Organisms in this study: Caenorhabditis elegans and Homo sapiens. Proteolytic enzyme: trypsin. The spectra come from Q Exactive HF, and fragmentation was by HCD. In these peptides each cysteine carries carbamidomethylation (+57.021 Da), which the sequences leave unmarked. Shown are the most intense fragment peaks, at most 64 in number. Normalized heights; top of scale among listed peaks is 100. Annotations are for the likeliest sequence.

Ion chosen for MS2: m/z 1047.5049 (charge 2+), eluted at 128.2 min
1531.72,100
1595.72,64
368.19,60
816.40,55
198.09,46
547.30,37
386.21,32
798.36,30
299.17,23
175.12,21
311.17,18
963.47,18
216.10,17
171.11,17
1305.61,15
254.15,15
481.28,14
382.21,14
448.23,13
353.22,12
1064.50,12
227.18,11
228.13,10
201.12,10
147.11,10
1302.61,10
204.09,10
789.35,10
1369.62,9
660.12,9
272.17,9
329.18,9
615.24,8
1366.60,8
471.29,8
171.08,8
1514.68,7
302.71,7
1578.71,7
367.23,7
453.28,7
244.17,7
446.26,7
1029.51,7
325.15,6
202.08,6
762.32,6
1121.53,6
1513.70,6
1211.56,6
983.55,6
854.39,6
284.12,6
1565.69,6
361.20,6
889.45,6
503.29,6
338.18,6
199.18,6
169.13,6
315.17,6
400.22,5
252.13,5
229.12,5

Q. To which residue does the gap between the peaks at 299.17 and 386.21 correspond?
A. The step is 87.04; serine (S) has residue mass 87.03 and matches it.

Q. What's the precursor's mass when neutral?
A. 2092.995 Da; that is (m/z − 1.00728) times 2.

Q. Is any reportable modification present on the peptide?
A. Yes: oxidation on M10.

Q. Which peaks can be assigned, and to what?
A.
m/z 175.12: y1
m/z 361.20: y2
m/z 448.23: y3
m/z 547.30: y4
m/z 816.40: y7
m/z 963.47: y8
m/z 1211.56: y10
m/z 1369.62: y12
m/z 1595.72: y14
m/z 798.36: y14++
m/z 171.11: b2
m/z 299.17: b3
m/z 386.21: b4
m/z 1531.72: y14-CH4SO
m/z 789.35: y14-H2O++
m/z 368.19: b4-H2O
m/z 481.28: b5-H2O
m/z 198.09: int(QS-H2O)
m/z 201.12: int(SL)
m/z 216.10: int(QS)
m/z 228.13: int(VQ)
m/z 284.12: int(PEG)
m/z 311.17: int(QSL-H2O)
m/z 315.17: int(VQS)
m/z 329.18: int(QSL)

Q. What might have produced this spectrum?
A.
- AVQSLPEGTM[Oxidation]TFPGDVSWR (near certain)

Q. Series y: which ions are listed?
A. y1, y2, y3, y4, y7, y8, y10, y12 and y14.

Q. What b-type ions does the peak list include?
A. b2, b3 and b4.

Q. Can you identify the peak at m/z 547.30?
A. The signal at m/z 547.30 corresponds to y4, namely the last 4 residues (VSWR), charge 1+.